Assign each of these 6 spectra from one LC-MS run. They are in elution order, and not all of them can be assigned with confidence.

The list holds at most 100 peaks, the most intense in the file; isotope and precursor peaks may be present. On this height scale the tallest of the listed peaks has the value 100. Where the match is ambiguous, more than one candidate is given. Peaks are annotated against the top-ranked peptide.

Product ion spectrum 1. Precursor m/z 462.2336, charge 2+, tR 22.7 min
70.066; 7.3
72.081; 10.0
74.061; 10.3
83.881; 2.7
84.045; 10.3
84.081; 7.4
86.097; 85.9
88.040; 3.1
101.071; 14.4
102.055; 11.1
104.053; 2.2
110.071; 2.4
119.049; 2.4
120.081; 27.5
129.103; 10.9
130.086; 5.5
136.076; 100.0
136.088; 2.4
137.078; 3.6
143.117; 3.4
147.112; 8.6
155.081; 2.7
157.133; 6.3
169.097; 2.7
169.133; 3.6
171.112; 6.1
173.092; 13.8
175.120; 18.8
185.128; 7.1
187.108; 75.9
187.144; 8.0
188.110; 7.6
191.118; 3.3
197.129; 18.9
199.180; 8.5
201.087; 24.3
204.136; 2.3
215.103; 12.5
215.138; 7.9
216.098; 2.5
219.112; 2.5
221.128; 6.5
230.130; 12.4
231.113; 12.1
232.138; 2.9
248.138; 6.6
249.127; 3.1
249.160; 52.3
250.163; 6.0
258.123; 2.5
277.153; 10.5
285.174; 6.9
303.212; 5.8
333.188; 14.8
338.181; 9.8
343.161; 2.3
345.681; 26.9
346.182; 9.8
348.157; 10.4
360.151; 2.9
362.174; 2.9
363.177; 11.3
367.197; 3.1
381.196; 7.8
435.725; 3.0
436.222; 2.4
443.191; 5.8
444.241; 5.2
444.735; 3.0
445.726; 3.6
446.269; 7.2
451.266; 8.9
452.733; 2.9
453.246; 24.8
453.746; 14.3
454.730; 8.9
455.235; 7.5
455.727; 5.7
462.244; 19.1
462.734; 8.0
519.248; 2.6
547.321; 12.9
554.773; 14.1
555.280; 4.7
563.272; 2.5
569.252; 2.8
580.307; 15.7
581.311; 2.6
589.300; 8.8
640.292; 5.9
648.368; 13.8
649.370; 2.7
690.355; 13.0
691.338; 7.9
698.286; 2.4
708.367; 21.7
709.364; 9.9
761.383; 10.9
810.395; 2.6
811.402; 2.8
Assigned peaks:
72.081: imm V
84.045: imm E-18
86.097: imm L/I
88.040: a1
101.071: imm Q
102.055: imm E
136.076: imm Y
137.078: imm Y iso1
175.120: y1
187.108: a2
188.110: a2 iso1
215.103: b2
249.160: int. IY-28
250.163: int. IY-28 iso1
277.153: int. IY
338.181: y2
343.161: b3
345.681: y5-18(2+)
346.182: y5-18(2+) iso1
451.266: y3
452.733: prec-18(2+)
580.307: y4
581.311: y4 iso1
690.355: y5-18
691.338: y5-17
708.367: y5
Putative peptide: DVQEIYR picked at isotope +1 (very likely)
Formula: C40H63N11O14; Bond coverage: 5 of 6; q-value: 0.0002; Measured neutral mass: 922.453 Da (M+1 peak); Residues the ladder does not order: D1-V2

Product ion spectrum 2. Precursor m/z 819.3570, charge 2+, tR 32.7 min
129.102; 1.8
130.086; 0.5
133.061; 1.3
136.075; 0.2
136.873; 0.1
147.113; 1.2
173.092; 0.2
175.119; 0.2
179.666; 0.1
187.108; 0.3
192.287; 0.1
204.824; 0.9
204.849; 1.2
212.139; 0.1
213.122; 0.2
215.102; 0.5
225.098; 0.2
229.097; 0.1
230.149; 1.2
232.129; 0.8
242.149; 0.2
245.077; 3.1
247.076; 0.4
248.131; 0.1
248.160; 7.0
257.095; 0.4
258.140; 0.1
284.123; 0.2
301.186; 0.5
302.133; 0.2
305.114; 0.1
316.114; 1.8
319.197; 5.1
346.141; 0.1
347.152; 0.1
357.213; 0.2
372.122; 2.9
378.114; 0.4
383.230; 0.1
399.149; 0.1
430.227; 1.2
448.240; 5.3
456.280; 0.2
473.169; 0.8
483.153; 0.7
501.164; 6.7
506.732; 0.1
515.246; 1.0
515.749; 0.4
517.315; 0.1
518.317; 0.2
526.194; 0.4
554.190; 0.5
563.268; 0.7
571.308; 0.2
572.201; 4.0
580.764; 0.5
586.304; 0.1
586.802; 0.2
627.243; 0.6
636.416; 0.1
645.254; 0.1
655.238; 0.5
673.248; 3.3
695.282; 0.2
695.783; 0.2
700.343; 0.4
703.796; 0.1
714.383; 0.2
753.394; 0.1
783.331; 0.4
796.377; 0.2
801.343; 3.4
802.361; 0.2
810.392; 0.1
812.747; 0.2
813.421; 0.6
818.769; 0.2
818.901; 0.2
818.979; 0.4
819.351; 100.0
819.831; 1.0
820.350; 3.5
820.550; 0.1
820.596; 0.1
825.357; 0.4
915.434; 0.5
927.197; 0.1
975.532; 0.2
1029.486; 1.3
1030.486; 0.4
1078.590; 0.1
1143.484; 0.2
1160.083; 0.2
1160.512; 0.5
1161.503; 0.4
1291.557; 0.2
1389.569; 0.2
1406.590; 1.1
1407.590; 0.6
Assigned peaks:
133.061: y1
215.102: y2-17
232.129: y2
347.152: y3
357.213: b3
456.280: b4
506.732: b9-17(2+)
515.246: b9(2+)
515.749: b9(2+) iso1
571.308: b5
580.764: b10(2+)
695.282: b12-17(2+)
695.783: b12-17(2+) iso1
700.343: b6
703.796: b12(2+)
915.434: b8
1029.486: b9
1030.486: b9 iso1
1143.484: b10-17
1160.512: b10
1291.557: b11
1389.569: b12-17
1406.590: b12
1407.590: b12 iso1
Putative peptide: KVEVDETNNMMDVN (very likely)
Formula: C65H108N18O27S2; Bond coverage: 10 of 13; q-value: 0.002; Measured neutral mass: 1636.699 Da; Specificity: one end was not made by the enzyme; Residues the ladder does not order: K1-E3, T7-N8

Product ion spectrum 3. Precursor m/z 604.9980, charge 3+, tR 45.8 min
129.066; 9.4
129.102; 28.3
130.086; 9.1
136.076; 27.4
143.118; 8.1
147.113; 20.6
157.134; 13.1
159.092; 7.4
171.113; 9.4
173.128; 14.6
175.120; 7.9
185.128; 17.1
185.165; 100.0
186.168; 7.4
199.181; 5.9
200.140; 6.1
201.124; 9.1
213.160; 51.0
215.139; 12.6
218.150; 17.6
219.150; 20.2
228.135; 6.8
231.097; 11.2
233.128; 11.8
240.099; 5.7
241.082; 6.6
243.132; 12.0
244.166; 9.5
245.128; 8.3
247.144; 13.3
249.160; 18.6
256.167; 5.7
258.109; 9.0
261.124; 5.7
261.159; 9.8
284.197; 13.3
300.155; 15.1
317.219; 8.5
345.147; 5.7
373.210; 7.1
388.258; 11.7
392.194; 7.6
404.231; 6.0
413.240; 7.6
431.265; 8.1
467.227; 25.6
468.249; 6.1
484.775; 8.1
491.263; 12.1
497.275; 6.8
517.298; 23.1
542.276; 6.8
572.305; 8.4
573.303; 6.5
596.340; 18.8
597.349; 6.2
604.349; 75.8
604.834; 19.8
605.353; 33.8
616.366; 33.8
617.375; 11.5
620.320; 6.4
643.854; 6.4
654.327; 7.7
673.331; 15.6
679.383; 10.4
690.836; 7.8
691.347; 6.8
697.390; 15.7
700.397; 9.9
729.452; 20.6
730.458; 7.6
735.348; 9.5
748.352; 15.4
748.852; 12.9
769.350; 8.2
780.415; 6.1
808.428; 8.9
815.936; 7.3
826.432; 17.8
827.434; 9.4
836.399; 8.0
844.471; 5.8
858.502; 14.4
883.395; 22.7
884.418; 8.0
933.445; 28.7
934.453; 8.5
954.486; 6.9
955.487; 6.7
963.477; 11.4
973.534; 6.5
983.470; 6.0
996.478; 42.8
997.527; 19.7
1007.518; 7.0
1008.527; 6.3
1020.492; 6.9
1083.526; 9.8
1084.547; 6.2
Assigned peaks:
129.102: y1-18
130.086: y1-17
147.113: y1
200.140: y2-18
201.124: y2-17
218.150: y2
300.155: int. VEA
317.219: y3
388.258: y4
413.240: int. LVEA
468.249: int. PGVDV
484.775: y9-18(2+)
497.275: b5
517.298: y5
542.276: b10(2+)
596.340: b6
616.366: y6
617.375: y6 iso1
679.383: b7-18
697.390: b7
729.452: y7
730.458: y7 iso1
808.428: b8-18
826.432: b8
827.434: b8 iso1
858.502: y8
954.486: b9
955.487: b9 iso1
1083.526: b10
Putative peptide: KPGVDVTEQELVEAVAK picked at isotope +1 (near certain)
Formula: C79H134N20O28; Bond coverage: 12 of 16; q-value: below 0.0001; Measured neutral mass: 1811.972 Da (M+1 peak); Residues the ladder does not order: K1-D5

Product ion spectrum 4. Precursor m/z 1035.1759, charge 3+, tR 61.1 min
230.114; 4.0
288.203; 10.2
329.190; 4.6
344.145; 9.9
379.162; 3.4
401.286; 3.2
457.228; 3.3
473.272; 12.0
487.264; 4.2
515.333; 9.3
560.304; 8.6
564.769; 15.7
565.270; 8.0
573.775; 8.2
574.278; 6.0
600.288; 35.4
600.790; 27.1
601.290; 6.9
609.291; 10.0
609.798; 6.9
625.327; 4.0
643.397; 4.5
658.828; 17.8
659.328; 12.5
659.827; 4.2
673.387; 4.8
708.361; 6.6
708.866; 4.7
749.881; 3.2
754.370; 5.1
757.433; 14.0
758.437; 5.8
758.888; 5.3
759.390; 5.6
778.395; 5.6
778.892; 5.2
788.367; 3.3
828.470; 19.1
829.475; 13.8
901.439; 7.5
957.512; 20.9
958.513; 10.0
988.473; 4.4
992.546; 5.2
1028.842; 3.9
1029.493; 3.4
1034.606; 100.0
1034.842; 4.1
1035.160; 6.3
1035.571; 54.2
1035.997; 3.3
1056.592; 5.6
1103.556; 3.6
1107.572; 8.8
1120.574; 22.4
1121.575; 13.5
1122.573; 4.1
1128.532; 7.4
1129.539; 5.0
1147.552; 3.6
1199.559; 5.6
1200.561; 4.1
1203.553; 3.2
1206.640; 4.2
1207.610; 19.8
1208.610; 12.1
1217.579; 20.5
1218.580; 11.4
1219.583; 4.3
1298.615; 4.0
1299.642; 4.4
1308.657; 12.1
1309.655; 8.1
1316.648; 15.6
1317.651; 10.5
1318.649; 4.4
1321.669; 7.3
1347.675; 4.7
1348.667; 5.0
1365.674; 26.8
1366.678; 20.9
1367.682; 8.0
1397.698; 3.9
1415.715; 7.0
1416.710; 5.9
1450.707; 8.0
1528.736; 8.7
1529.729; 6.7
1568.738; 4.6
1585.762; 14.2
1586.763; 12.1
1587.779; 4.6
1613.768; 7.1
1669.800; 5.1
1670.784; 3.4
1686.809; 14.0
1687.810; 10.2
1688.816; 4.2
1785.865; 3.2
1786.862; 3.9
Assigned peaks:
230.114: int. TQ
288.203: y2
379.162: int. TGYG
401.286: y3
515.333: y4
625.327: b6
643.397: y5
754.370: b7
757.433: y6
758.437: y6 iso1
828.470: y7
829.475: y7 iso1
901.439: b8
957.512: y8
958.513: y8 iso1
988.473: b9
1103.556: y9-17
1120.574: y9
1121.575: y9 iso1
1122.573: y9 iso2
1128.532: b11-18
1129.539: b11-18 iso1
1199.559: b12-18
1200.561: b12-18 iso1
1207.610: y10
1208.610: y10 iso1
1217.579: b12
1218.580: b12 iso1
1219.583: b12 iso2
1308.657: y11
1309.655: y11 iso1
1316.648: b13
1317.651: b13 iso1
1318.649: b13 iso2
1347.675: y12-18
1348.667: y12-18 iso1
1365.674: y12
1366.678: y12 iso1
1367.682: y12 iso2
1397.698: b14-18
1415.715: b14
1416.710: b14 iso1
1528.736: y13
1529.729: y13 iso1
1568.738: y14-17
1585.762: y14
1586.763: y14 iso1
1587.779: y14 iso2
1669.800: y15-17
1686.809: y15
1687.810: y15 iso1
1688.816: y15 iso2
1785.865: y16
1786.862: y16 iso1
Putative peptide: LPTQGQEFSGTAVVTGYGTSYEANQNILR picked at isotope +2 (very likely)
Formula: C135H209N37O47; Bond coverage: 20 of 28; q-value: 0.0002; Measured neutral mass: 3102.506 Da (M+2 peak); Residues the ladder does not order: L1-Q6, G10-A12, L28-R29

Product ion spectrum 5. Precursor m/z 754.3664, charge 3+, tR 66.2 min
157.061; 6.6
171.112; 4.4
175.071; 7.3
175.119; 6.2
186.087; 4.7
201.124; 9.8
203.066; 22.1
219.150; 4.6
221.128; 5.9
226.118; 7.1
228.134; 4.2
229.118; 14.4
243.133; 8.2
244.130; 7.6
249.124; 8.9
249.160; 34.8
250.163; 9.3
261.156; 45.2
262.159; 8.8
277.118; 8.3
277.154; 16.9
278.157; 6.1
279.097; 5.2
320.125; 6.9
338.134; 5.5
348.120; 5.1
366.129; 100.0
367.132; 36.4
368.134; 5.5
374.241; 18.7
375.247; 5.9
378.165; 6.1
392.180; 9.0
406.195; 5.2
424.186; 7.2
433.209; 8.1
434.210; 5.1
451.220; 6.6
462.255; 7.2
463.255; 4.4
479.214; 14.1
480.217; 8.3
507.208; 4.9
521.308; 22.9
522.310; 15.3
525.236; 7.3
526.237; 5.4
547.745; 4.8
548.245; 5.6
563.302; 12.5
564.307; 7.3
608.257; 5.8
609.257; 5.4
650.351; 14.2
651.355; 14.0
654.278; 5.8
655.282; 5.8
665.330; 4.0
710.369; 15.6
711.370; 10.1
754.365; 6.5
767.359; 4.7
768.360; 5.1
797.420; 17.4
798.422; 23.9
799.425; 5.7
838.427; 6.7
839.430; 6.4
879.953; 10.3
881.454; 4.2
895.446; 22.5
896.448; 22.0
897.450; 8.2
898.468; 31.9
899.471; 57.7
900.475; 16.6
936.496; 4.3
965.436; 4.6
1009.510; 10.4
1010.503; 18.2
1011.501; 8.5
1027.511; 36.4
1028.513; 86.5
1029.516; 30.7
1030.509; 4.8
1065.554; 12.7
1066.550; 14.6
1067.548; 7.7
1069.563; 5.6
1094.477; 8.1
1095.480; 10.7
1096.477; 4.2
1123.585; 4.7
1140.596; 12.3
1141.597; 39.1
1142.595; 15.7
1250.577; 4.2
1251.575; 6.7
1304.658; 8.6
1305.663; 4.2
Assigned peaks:
175.119: y1
462.255: y4
463.255: y4 iso1
563.302: y5
564.307: y5 iso1
665.330: b5
710.369: y6
711.370: y6 iso1
838.427: y7
839.430: y7 iso1
895.446: y8
896.448: y8 iso1
897.450: y8 iso2
965.436: b8
1065.554: y10
1066.550: y10 iso1
1067.548: y10 iso2
1094.477: b9
1095.480: b9 iso1
1096.477: b9 iso2
1250.577: b11
1251.575: b11 iso1
Putative peptide: LPYYQEGNEVGLGQFTGMVR picked at isotope +3 (likely); or LPYYQEGN[Deamidated]EVGLGQFTGMVR picked at isotope +2 (long shot)
Measured neutral mass: 2260.077 Da (M+3 peak)

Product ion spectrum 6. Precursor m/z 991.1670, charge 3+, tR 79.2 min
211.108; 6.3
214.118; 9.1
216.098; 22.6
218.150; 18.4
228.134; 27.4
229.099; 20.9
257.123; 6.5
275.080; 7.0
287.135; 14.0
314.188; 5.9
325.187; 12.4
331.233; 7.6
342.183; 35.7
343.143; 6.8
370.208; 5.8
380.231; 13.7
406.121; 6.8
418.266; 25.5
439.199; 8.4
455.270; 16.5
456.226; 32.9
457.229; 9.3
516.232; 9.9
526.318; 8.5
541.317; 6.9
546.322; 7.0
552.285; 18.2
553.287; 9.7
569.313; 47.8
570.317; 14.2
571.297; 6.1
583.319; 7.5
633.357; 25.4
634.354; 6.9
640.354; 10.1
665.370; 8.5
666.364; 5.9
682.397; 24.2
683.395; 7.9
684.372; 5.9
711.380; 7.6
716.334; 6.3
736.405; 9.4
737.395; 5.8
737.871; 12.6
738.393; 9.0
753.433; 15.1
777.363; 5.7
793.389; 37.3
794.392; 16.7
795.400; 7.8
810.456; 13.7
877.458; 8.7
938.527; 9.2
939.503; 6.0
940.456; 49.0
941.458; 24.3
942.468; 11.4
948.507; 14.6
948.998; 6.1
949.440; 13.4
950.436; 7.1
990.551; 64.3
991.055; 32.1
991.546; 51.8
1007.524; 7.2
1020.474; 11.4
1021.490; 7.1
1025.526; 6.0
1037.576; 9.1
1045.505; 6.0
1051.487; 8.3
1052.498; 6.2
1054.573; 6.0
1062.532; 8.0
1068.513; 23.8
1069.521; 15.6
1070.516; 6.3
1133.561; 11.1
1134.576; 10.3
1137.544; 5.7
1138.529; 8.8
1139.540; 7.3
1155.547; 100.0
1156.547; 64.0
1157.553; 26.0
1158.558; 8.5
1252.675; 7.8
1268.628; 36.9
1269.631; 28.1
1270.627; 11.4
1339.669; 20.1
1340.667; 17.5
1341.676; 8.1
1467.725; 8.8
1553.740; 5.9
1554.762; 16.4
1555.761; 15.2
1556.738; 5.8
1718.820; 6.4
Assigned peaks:
211.108: b2-17
214.118: int. VN
216.098: int. NT
218.150: y2
228.134: b2
229.099: int. PM
257.123: int. AGQ
287.135: int. SQA
325.187: b3
331.233: y3
342.183: int. PMI
343.143: int. NPM
370.208: int. IAGQ
418.266: y4
439.199: b4-17
455.270: int. PMII
456.226: b4
457.229: b4 iso1
541.317: a5
546.322: y5
552.285: b5-17
553.287: b5-17 iso1
569.313: b5
570.317: b5 iso1
633.357: y6
665.370: b6-17
682.397: b6
683.395: b6 iso1
736.405: b7-17
753.433: b7
793.389: y7
794.392: y7 iso1
795.400: y7 iso2
810.456: b8
940.456: y8
941.458: y8 iso1
942.468: y8 iso2
1037.576: b10
1051.487: y9-17
1052.498: y9-17 iso1
1068.513: y9
1069.521: y9 iso1
1070.516: y9 iso2
1137.544: y10-18
1138.529: y10-17
1139.540: y10-17 iso1
1155.547: y10
1156.547: y10 iso1
1157.553: y10 iso2
1158.558: y10 iso3
1252.675: b12
1268.628: y11
1269.631: y11 iso1
1270.627: y11 iso2
1339.669: y12
1340.667: y12 iso1
1341.676: y12 iso2
1467.725: y13
1554.762: y14
1555.761: y14 iso1
Putative peptide: LNPMIIAGQVNTYSQAISQFC[Carbamidomethyl]SQSLAK picked at isotope +2 (near certain)
Formula: C129H209N35O41S2; Bond coverage: 22 of 26; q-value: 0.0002; Measured neutral mass: 2970.479 Da (M+2 peak); Residues the ladder does not order: L1-N2, Q9-V10, N11-T12, A26-K27

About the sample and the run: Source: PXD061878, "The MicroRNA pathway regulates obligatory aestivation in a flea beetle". The sample derives from Psylliodes chrysocephalus. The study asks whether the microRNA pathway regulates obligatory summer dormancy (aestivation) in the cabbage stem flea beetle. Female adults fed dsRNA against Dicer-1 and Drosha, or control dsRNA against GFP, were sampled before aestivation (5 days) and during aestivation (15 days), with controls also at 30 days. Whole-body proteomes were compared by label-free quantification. Sample conditions: material: whole body, adult females (pool of 4). The protease used was trypsin. Which instrument and fragmentation? Q Exactive and HCD.